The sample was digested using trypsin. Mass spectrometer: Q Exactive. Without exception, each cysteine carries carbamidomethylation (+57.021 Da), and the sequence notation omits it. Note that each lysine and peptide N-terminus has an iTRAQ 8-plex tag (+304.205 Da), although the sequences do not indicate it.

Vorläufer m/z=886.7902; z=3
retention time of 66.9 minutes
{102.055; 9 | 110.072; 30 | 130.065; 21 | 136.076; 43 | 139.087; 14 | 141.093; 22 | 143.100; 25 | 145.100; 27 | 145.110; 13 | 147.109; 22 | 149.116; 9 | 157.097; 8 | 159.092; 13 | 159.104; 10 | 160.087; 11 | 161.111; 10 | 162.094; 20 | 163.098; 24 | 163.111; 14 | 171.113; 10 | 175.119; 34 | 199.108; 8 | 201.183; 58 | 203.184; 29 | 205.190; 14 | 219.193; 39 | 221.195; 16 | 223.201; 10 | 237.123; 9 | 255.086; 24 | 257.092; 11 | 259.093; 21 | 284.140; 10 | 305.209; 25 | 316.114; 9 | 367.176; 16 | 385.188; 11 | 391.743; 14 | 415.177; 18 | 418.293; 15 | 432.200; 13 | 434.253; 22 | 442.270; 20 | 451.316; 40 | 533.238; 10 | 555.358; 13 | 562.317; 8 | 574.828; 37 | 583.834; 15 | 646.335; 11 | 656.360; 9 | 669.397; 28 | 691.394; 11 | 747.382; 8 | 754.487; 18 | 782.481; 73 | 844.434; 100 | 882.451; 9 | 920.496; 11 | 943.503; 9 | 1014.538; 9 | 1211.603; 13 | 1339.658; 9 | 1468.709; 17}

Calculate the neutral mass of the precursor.
2657.349 Da. Working: subtract the proton mass 1.00728 from the m/z, then multiply by 3.

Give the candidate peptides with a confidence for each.
HLGGIPWTYAEDAVPTLTPCR
Certainty: 99%

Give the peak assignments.
- y_7, 844.434
- b_5, 782.481
- imm Y, 136.076
- b_8-H2O^2, 574.828
- y_1, 175.119
- imm H, 110.072
- b_4, 669.397
- b_1, 442.270
- y_3-NH3, 415.177
- a_5, 754.487
- int PWT-H2O, 367.176
- b_8^2, 583.834
- b_5^2, 391.743
- b_2, 555.358
- y_3, 432.200
- imm W, 159.092
- y_5, 646.335
- int PWT, 385.188
- int AED, 316.114
- imm E, 102.055
- b_9-H2O^2, 656.360
- y_8, 943.503
- y_9, 1014.538
- y_6, 747.382

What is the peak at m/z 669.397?
m/z 669.397 is assigned as b_4, that is, the first 4 residues (HLGG), charge 1+.

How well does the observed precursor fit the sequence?
The calculated value is m/z 886.7932, and the resulting error is -3.4 ppm.

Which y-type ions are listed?
y1, y3, y5, y6, y7, y8 and y9.

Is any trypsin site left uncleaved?
No missed sites.